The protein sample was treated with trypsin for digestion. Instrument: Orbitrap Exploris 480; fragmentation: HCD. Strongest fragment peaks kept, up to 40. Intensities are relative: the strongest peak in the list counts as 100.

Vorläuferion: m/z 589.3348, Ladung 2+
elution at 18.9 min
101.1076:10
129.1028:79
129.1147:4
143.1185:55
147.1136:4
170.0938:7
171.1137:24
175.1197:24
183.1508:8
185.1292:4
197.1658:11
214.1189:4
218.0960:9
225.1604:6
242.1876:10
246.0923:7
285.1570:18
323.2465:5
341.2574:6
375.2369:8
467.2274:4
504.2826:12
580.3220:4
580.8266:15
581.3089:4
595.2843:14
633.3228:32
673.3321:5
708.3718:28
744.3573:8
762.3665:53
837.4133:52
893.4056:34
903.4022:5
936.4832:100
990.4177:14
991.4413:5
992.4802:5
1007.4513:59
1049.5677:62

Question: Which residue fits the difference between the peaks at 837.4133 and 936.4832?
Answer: The difference is 99.0699, which corresponds to valine (V), residue mass 99.0684.

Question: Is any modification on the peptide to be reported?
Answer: No, there is none to report.

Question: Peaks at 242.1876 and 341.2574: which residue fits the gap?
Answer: Gap 99.0698: valine (V), residue mass 99.0684.

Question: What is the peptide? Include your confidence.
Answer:
  KLVEIQYER | 99%

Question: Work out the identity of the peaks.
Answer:
175.1197 → y(1)
467.2274 → y(3)
595.2843 → y(4)
708.3718 → y(5)
837.4133 → y(6)
936.4832 → y(7)
1049.5677 → y(8)
242.1876 → b(2)
341.2574 → b(3)
225.1604 → b(2)-NH3
323.2465 → b(3)-H2O
101.1076 → a(1)
580.8266 → prec-NH3²⁺
129.1147 → immonium R
Looks chimeric with: AVNMEEESLR (2+, m/z 589.28): b(2) 171.1137, b(3) 285.1570, y(3) 375.2369, y(4) 504.2826, y(5) 633.3228, y(6) 762.3665, y(7) 893.4056, y(8) 1007.4513